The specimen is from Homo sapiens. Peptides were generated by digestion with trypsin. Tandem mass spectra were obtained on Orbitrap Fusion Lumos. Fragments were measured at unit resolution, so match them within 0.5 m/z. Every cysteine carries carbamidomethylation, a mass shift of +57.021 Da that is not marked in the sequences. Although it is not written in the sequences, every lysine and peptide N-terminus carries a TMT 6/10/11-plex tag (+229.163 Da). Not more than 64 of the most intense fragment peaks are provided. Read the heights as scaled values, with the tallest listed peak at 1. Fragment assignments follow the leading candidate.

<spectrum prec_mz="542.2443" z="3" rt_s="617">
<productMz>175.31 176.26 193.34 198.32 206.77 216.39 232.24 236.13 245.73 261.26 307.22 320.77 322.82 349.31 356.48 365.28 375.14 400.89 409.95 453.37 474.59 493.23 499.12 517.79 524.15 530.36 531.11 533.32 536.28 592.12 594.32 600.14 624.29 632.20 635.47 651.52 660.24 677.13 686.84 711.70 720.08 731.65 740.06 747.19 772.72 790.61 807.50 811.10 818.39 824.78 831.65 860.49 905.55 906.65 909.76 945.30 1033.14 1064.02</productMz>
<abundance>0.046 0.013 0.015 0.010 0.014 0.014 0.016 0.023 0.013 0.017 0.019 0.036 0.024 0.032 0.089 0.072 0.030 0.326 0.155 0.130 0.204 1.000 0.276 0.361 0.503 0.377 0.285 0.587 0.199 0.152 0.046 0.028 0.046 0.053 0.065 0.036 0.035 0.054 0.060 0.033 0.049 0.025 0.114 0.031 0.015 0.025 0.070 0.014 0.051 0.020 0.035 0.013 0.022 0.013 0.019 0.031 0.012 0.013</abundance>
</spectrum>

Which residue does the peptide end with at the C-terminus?
Residue: glutamine (Q).

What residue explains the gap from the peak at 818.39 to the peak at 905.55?
They sit 87.16 apart, and that matches serine (S) (residue mass 87.03).

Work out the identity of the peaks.
375.14 [y3]; 592.12 [y5]; 720.08 [y6]; 660.24 [b5]; 747.19 [b6]; 818.39 [b7]; 409.95 [b7++]; 905.55 [b8]; 453.37 [b8++]; 740.06 [b13++]; 400.89 [b7-H2O++]; 536.28 [prec-H2O+++]; 906.65 [b8 13C]

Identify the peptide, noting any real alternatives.
QAGSSSASQGCNNQ
Probability correct: 99%

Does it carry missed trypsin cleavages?
No site was missed.